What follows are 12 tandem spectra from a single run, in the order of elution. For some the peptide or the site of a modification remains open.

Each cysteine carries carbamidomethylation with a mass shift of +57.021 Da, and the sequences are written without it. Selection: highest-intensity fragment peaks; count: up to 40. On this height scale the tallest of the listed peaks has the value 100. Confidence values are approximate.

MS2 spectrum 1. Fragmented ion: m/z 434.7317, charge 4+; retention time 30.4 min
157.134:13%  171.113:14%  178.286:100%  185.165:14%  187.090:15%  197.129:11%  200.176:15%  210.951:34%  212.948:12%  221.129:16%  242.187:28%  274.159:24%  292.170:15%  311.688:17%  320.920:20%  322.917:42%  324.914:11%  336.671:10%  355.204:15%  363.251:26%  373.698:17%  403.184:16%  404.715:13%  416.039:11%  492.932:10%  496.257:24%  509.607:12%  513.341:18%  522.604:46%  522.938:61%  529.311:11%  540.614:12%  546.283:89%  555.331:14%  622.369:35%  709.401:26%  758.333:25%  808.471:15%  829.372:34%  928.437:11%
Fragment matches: y5 = 622.369; y5^2 = 311.688; y6 = 709.401; y6^2 = 355.204; y7 = 808.471; y13^3 = 522.604; y14^3 = 546.283; b2 = 171.113; b8 = 928.437; y13^3 isotope = 522.938
Best match: VAERE[Methyl]EEAVSPHLQK [10%]; else VAEREEE[Methyl]AVSPHLQK [10%]; else VAEREE[Methyl]EAVSPHLQK [10%]; else VAE[Methyl]REEEAVSPHLQK [10%]

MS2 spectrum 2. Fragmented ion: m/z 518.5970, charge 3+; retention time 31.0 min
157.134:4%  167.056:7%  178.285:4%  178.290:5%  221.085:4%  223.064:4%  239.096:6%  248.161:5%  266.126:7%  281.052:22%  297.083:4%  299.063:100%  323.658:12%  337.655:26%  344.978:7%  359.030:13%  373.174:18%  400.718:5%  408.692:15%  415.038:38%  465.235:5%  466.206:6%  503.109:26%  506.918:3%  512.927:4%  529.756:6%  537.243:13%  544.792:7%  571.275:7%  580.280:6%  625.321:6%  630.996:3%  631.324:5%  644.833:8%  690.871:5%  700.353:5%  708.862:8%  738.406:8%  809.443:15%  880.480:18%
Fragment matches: none
Best match: no reliable match

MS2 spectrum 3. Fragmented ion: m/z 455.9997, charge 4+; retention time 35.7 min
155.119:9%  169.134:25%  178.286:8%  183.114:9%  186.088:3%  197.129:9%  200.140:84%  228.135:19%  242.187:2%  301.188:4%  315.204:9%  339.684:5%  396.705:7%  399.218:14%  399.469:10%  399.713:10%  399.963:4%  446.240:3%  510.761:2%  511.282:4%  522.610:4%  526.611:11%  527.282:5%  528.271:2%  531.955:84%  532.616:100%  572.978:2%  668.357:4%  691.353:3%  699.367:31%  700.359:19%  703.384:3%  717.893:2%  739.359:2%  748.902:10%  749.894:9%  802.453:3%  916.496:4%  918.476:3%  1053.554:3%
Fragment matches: y3 = 301.188; y6 = 703.384; y7 = 802.453; y8 = 916.496; y9 = 1053.554; y9^2 = 527.282; y13^2 = 699.367; y14^2 = 748.902; y15^3 = 531.955; y15^4 = 399.218; b2 = 228.135; a2 = 200.140; internal PV-CO = 169.134; internal PV = 197.129; y15^4 isotope = 399.469
Best match: NIPVGSTVHNVE[Methyl]MKPGK [70%]; else NIPVGSTVHNVEMK[Methyl]PGK [15%]
Protein: Large ribosomal subunit protein uL2 (rplB, P60424)
Protein's organism: Escherichia coli

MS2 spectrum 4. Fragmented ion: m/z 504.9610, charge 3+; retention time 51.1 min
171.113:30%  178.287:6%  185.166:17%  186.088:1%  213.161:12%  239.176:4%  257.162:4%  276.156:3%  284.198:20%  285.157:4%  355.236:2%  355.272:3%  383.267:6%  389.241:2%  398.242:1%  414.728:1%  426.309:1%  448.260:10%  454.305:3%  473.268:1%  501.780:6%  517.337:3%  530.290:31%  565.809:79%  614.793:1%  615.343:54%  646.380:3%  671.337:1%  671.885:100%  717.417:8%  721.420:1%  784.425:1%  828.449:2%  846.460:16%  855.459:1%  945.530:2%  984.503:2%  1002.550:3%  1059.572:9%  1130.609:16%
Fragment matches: none
Best match: no peptide assigned

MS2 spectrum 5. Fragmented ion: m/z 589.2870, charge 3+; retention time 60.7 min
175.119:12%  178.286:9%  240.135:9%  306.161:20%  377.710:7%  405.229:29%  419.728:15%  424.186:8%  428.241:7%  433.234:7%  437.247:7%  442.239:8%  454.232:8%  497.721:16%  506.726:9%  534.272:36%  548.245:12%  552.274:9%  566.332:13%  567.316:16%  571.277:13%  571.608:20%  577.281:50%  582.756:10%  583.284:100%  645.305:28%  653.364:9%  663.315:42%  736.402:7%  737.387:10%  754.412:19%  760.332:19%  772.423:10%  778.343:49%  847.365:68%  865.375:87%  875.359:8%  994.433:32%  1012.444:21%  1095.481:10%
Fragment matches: y1 = 175.119; y2 = 306.161; y3 = 405.229; y4 = 534.272; y5 = 663.315; y6 = 778.343; y7 = 865.375; y8 = 1012.444; y8^2 = 506.726; y9 = 1095.481; y9^2 = 548.245; b7 = 754.412; b7^2 = 377.710; b10^2 = 552.274; y5-H2O = 645.305; y6-H2O = 760.332; y7-H2O = 847.365; y7-H2O^2 = 424.186; y8-H2O = 994.433; y8-H2O^2 = 497.721; y10-H2O^2 = 582.756; b2-NH3 = 240.135; b4-NH3 = 454.232; b5-H2O = 566.332; b5-NH3 = 567.316; b6-H2O = 653.364; b7-H2O = 736.402; b7-NH3 = 737.387; b8-H2O^2 = 442.239; precursor-H2O^3 = 583.284
Best match: QKVDLST[Dehydrated]FSDEEVMR [85%]; else QKVDLS[Dehydrated]TFSDEEVMR [5%]
Calculated mass: 1764.8352 Da
Protein: DNA-directed RNA polymerase subunit beta (rpoB, P0A8V4)
Protein's organism: Escherichia coli

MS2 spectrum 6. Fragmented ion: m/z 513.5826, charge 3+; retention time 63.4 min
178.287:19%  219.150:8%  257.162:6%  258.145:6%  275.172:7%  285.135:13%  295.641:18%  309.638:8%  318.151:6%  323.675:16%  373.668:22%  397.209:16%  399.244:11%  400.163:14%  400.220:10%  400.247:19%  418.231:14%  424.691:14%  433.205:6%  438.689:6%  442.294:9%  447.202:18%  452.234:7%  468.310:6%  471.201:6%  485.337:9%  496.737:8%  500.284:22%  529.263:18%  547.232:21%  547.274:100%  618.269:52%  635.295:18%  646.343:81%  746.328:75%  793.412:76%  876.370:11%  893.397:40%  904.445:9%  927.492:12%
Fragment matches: y2 = 275.172; y3 = 418.231; y4 = 547.274; y5 = 646.343; y5^2 = 323.675; y6 = 793.412; y6^2 = 397.209; b2 = 285.135; b3 = 400.163; b4 = 547.232; b5 = 618.269; b5^2 = 309.638; b6 = 746.328; b6^2 = 373.668; b7 = 893.397; b7^2 = 447.202; b8^2 = 496.737; y2-H2O = 257.162; y2-NH3 = 258.145; y3-H2O = 400.220; y4-H2O = 529.263; y7-NH3 = 904.445; y7-H2O^2 = 452.234; b7-NH3 = 876.370; b7-NH3^2 = 438.689; internal HDFA = 471.201
Best match: FHDFAQFVEE[Methyl]QK [90%]
Calculated mass: 1537.7201 Da
Protein: RNA polymerase-associated protein RapA (rapA, P60241)
Protein's organism: Escherichia coli

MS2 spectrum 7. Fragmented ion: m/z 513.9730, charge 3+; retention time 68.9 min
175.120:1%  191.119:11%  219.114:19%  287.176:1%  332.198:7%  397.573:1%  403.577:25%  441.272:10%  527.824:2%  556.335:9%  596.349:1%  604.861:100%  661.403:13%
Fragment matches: none
Best match: no reliable match

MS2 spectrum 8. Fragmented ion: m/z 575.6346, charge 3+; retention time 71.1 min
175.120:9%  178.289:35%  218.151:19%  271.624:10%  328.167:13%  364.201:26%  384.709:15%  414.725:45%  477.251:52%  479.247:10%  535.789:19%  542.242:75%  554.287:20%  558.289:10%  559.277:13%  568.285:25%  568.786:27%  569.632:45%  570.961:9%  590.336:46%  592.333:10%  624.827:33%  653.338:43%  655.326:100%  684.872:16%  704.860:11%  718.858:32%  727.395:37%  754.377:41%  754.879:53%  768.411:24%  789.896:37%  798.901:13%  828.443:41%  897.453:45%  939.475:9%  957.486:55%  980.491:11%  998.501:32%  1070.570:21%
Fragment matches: none
Best match: no peptide assigned

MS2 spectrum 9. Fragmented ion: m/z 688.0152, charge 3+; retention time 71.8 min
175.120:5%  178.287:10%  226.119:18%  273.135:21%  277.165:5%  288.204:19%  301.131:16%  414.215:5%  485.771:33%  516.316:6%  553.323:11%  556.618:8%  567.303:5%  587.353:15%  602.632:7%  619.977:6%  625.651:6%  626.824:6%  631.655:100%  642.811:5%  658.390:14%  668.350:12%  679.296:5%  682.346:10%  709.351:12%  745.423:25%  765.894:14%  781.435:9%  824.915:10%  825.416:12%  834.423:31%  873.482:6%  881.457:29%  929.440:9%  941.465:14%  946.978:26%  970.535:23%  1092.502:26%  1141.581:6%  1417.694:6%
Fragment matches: none
Best match: no confident match

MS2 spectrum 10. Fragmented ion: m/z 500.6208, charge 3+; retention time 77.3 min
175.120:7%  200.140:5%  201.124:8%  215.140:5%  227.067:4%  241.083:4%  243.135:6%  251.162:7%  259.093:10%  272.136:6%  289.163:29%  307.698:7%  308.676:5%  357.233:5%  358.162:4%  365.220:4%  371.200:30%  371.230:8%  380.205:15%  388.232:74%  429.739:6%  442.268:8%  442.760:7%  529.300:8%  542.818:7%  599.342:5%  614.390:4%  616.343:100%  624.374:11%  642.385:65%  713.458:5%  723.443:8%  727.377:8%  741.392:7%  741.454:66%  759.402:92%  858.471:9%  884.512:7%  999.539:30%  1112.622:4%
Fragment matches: y1 = 175.120; y2 = 289.163; y3 = 388.232; y4^2 = 251.162; y5 = 616.343; y5^2 = 308.676; y6 = 759.402; y6^2 = 380.205; y7 = 858.471; y7^2 = 429.739; b2 = 200.140; b4 = 442.268; b5 = 529.300; b6 = 642.385; b7 = 741.454; b7^2 = 371.230; b8 = 884.512; b8^2 = 442.760; b9 = 999.539; b10 = 1112.622; y2-NH3 = 272.136; y6-H2O = 741.392; b6-H2O = 624.374; b7-H2O = 723.443; a6 = 614.390; a7 = 713.458; internal SL = 201.124; internal LE-CO = 215.140; internal E[Methyl]D-H2O = 241.083; internal LE = 243.135; internal E[Methyl]D = 259.093; internal VE[Methyl]D = 358.162
Best match: AKLESLVE[Methyl]DLVNR [90%]
Calculated mass: 1498.8355 Da
Protein: Chaperone protein DnaK (dnaK, P0A6Z0)
Protein's organism: Escherichia coli

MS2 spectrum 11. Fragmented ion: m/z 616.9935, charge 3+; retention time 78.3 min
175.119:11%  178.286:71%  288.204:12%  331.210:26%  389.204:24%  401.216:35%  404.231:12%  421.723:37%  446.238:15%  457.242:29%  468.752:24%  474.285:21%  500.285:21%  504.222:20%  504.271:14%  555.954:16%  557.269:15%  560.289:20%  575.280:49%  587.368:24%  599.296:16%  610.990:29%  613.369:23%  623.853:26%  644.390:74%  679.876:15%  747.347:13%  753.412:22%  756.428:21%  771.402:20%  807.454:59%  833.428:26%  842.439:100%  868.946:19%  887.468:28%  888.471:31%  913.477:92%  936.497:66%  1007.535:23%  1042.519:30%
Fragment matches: y1 = 175.119; y3 = 331.210; y4 = 446.238; y5 = 575.280; y7 = 771.402; y8 = 842.439; y8^2 = 421.723; y9 = 913.477; y9^2 = 457.242; y10 = 1042.519; b4 = 474.285; b5 = 587.368; b6 = 644.390; b7 = 807.454; b7^2 = 404.231; b8 = 936.497; b8^2 = 468.752; b9 = 1007.535; b9^2 = 504.271; y5-H2O = 557.269; precursor-H2O^3 = 610.990
Best match: RFGLLGYEAAT[Dehydrated]LEDVGR [85%]
Calculated mass: 1847.9530 Da
Protein: RNA polymerase sigma factor RpoS (rpoS, P13445)
Protein's organism: Escherichia coli

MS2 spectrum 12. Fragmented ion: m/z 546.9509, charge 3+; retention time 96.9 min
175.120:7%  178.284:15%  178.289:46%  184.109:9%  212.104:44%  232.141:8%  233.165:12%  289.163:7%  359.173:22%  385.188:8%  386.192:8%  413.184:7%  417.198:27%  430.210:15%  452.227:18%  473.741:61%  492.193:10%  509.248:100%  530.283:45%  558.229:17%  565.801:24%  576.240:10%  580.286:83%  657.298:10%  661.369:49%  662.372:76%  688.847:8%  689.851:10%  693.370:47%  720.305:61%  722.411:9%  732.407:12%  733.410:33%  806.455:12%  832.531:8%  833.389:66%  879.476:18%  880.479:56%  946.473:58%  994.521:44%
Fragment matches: y1 = 175.120; y2 = 232.141; y3 = 289.163; y4 = 452.227; y5 = 509.248; y6 = 580.286; y7 = 693.370; y8 = 806.455; b7 = 720.305; b8 = 833.389; b9 = 946.473; b3-CH4SO = 212.104; b5-H2O = 492.193
Best match: M[Oxidation]GAYAID[Dehydrated]LLLAGYGGR [80%]

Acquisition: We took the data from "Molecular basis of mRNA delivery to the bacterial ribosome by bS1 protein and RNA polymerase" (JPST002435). The specimen is from Escherichia coli. The sample: fraction: peptide SEC fraction 10. The proteins underwent trypsin digestion. The instrument in this experiment was Orbitrap Fusion Lumos; ions were fragmented by HCD.